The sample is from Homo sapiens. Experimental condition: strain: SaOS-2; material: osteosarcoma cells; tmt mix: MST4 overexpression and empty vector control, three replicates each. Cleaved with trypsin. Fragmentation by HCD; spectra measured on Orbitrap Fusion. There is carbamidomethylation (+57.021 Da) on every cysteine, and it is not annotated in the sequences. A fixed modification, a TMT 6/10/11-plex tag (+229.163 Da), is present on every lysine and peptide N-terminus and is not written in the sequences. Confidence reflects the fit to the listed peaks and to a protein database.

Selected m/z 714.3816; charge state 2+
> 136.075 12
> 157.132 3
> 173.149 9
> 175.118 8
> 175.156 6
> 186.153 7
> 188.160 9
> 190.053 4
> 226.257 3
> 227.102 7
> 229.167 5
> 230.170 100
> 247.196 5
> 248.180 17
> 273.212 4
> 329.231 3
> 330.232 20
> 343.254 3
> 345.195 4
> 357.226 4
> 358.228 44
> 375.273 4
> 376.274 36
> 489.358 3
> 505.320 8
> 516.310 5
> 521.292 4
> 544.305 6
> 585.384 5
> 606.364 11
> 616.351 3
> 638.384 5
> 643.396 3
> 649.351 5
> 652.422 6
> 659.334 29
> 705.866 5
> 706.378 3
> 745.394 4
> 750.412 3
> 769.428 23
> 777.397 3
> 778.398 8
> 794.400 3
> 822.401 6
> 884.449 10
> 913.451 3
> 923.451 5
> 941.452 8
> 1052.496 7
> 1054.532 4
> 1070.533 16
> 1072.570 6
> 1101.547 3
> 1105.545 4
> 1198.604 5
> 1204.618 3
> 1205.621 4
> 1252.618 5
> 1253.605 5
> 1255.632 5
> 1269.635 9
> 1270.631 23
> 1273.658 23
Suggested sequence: QWDYTEK, 99%
Error: -0.8 ppm | Species: Homo sapiens | Precursor neutral mass: 1426.749 Da
Assigned peaks: 230.170 (cleaved tag), 358.228 (b1), 376.274 (y1), 659.334 (b3), 769.428 (y4), 330.232 (a1), 1070.533 (y6), 136.075 (immonium Y), 606.364 (y3), 884.449 (y5), 505.320 (y2), 1052.496 (b6), 822.401 (b4), 544.305 (b2), 923.451 (b5), 705.866 (prec-NH3^2), 516.310 (a2), 794.400 (a4)